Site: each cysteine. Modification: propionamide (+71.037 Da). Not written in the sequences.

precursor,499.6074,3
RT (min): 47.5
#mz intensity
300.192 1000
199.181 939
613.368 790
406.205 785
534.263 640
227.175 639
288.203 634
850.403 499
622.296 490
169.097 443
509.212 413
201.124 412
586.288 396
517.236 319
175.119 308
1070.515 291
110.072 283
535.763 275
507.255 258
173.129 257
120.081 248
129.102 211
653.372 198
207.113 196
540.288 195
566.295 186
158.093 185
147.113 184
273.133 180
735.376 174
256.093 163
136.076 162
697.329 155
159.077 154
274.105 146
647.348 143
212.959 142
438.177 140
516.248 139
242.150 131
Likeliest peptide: LLVTGSGSELHDLR (confident)
Mods: none
Molecular formula: C64H109N19O22
Calculated mass: 1495.7995 Da
Matched intensity: 36%
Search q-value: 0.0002
Source protein: Dimethylglycine dehydrogenase (DMGDH, F1MDJ6)
Precursor neutral mass: 1495.800 Da
Identified fragments: 199.181 -> a2, 227.175 -> b2, 288.203 -> y2, 586.288 -> y11++, 175.119 -> y1, 1070.515 -> y10, 110.072 -> immonium H, 535.763 -> y10++, 507.255 -> y9++, 653.372 -> y5, 540.288 -> y4, 158.093 -> y1-NH3, 256.093 -> int GSE-H2O, 274.105 -> int GSE

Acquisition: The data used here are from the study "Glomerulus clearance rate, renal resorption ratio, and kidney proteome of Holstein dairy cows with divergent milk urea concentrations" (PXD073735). The biological material was derived from Bos taurus. Conditions of this sample: strain: German Holstein; material: kidney cortex and medulla; medium: total mixed ration, 15% crude protein. The digest was prepared with trypsin. Mass spectrometer: Q Exactive HF.